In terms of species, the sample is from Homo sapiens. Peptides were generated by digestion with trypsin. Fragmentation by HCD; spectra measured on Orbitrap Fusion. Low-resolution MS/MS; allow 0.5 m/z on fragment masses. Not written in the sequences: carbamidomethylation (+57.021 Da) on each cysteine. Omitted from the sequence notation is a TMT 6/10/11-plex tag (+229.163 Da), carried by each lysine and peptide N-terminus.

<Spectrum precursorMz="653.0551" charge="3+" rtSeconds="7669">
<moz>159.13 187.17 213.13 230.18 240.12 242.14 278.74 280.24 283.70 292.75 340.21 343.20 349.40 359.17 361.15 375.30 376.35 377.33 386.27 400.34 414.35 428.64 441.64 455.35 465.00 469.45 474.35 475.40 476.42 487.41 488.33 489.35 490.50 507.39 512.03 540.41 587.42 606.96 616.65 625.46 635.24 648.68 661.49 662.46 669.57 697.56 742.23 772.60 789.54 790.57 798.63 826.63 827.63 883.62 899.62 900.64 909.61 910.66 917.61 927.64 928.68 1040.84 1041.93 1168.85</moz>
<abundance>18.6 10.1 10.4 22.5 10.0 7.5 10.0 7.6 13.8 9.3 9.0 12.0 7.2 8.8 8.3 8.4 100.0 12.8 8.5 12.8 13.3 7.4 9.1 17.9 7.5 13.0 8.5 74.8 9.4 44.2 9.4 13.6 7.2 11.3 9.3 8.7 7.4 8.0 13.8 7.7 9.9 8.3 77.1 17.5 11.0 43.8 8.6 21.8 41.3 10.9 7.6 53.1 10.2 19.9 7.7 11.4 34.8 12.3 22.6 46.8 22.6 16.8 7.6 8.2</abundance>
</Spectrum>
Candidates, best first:
1) GLSPLETLQQWVK (prob. 0.99)
PTMs: only the fixed ones | Molecular formula: C85[13C]8H151N19[15N]2O24 | Calculated monoisotopic mass: 1956.1450 Da | Precursor error: -0.8 ppm | Explained intensity: 68% | Neutral mass: 1956.143 Da | Order not shown by the fragments: G1-L2, P4-L5
Explained peaks: 376.35 [y1], 661.49 [y3], 475.40 [y2], 826.63 [b6], 927.64 [b7], 487.41 [b3], 697.56 [b5], 789.54 [y4], 909.61 [b7-H2O], 917.61 [y5], 928.68 [b7 isotope], 159.13 [imm. W], 455.35 [b7-H2O^2+], 662.46 [y3 isotope], 1040.84 [b8], 469.45 [b3-H2O], 377.33 [y1 isotope], 400.34 [b2], 910.66 [b7-H2O isotope], 790.57 [y4 isotope], 827.63 [b6 isotope], 488.33 [b3 isotope], 476.42 [y2 isotope], 512.03 [b8-H2O^2+], 742.23 [b11^2+], 1168.85 [b9], 899.62 [y5-H2O], 1041.93 [b8 isotope], 349.40 [b5^2+]